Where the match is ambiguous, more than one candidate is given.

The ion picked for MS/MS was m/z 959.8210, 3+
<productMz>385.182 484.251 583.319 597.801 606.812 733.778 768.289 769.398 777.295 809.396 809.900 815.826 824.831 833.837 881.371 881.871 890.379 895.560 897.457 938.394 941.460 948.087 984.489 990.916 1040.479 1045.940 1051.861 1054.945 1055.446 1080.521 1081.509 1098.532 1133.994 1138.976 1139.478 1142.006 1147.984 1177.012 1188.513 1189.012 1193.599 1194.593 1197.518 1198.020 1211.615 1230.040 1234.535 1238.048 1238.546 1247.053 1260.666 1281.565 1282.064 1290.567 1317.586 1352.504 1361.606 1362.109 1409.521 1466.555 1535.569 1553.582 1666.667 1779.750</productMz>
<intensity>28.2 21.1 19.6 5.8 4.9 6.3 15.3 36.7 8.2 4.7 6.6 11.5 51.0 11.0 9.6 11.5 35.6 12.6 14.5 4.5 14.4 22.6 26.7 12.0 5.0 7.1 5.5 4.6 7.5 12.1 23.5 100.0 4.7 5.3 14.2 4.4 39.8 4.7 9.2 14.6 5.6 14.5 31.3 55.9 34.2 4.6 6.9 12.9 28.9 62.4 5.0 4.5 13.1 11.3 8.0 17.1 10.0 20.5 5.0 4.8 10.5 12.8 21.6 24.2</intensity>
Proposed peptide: FLIGIGQTEMAVSPVNQDIVSM[+15.9949]GANAAK (60%)
Neutral mass: 2876.441 Da
Assignments: 1317.586 y13-NH3 | 809.900 y16++ 13C | 1260.666 b12 | 809.396 y16++

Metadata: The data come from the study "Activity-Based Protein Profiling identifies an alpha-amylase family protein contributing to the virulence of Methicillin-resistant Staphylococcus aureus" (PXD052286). This sample is of Staphylococcus aureus origin. Recorded for this sample: strain: USA300 JE2; material: cells; medium: tryptic soy agar with 100 mM MgCl2; time: 24 h growth; extract: streptavidin enrichment of probe-labelled proteins. Digestion of the proteins employed trypsin. Note that the data were acquired on LTQ Orbitrap with CID fragmentation.